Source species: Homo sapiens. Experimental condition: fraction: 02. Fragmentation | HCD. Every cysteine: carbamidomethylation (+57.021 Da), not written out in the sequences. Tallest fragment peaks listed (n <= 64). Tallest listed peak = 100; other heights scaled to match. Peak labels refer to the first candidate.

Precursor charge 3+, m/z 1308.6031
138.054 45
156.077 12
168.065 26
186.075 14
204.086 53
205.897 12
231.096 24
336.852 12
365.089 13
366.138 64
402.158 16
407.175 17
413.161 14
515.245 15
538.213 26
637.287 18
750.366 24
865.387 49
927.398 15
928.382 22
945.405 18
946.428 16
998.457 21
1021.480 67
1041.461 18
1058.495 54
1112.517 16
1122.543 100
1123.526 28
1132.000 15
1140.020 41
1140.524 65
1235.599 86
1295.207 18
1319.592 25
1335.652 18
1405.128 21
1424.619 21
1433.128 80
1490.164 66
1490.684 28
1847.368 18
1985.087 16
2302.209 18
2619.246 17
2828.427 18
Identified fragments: 156.08 y1 +H; 407.18 y3 +NH; 538.21 y4 +M; 637.29 y5 +V; 750.37 y6 +I; 865.39 y7 +D; 1021.48 y9 +GV; 1122.54 y10 +T; 1235.60 y11 +I; 998.46 y19^2+; 1140.02 y22^2+ +GPE; 1433.13 y29^2+; 231.10 b2 +TE; 402.16 b4 +GN; 515.25 b5 +I; 945.41 b9; 1058.50 b10 +I; 1424.62 y29-NH3^2+; 927.40 b9-H2O; 928.38 b9-NH3; 1041.46 b10-NH3; 413.16 internal EGPE; 1140.52 y22^2+ isotope
Top hit: TEGNIDDSLIGGNASAEGPEGEGTESTVITGVDIVMNHH at M+1
Match probability: 90%
Other possibilities: none close
Cleavages seen: 16 of 38 | Protein match: Translationally-controlled tumor protein (TPT1, P13693) | Protein's organism: Homo sapiens